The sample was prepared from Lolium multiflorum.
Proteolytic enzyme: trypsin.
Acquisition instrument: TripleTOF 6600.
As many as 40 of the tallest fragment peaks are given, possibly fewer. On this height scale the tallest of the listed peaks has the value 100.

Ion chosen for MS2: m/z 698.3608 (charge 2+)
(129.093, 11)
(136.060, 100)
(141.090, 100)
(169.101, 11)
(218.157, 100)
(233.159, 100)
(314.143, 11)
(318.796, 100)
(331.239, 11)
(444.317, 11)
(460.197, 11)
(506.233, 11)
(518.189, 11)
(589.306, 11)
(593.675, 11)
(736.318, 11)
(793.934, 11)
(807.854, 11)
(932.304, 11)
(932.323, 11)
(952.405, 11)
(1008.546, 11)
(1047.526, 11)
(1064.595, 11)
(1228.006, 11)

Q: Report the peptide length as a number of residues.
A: 12 residues in total.

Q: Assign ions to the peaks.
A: [(218.157, "y2 +AK"), (331.239, "y3 +L"), (444.317, "y4 +L"), (1064.595, "y9"), (169.101, "b2 +AP"), (736.318, "b6"), (952.405, "b8 +TD"), (1047.526, "y9-NH3"), (314.143, "b3-H2O"), (506.233, "internal-QEFT")]

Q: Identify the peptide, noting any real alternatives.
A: APYQEFTDLLAK - 0.99